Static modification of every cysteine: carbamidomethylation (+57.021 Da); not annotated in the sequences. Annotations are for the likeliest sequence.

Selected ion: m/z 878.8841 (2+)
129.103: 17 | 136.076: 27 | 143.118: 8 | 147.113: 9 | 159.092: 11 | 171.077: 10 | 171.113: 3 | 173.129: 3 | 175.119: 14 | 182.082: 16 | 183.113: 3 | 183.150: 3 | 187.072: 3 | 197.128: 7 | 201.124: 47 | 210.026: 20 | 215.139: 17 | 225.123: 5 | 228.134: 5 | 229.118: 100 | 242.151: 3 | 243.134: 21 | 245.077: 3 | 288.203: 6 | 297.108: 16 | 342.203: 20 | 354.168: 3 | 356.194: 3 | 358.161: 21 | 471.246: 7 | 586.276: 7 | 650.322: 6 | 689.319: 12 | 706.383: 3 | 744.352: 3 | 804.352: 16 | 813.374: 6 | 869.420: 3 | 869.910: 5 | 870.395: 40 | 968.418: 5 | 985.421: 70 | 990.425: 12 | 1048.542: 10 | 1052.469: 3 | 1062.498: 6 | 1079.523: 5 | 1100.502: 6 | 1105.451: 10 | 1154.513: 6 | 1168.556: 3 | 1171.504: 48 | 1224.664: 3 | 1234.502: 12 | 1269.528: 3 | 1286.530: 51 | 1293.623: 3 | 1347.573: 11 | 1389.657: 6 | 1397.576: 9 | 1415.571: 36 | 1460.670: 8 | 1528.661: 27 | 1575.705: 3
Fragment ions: 229.118: b2; 985.421: y9; 1286.530: y11; 1171.504: y10; 201.124: a2; 870.395: y8; 1415.571: y12; 136.076: imm. Y; 1528.661: y13; 243.134: internal EL; 358.161: internal LED; 342.203: b3; 215.139: internal EL-CO; 182.082: y1; 297.108: y2; 159.092: imm. W; 1460.670: b13; 471.246: b4; 586.276: b5; 813.374: y7; 1100.502: b9; 225.123: internal EL-H2O; 1575.705: b14; 187.072: internal AD; 245.077: internal ED
Ranking:
1. VELEDWN(deam)GRTSTADY | 0.99
Monoisotopic mass: 1755.7588 Da | Error: -2.9 ppm | Matched intensity: 69% | Backbone bonds with an ion: 10 of 14 | Protein match: Fibrinogen gamma chain (FGG, P02679) | Neutral mass: 1755.754 Da | Residues the ladder does not order: V1-E2, T10-A13

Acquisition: This sample is of Homo sapiens origin. Conditions of this sample: material: lung tissue; clinical group: lung adenocarcinoma tumor; method: nanoLC-MS/MS, Q Exactive Plus, data-dependent, label-free. Fragmentation | HCD.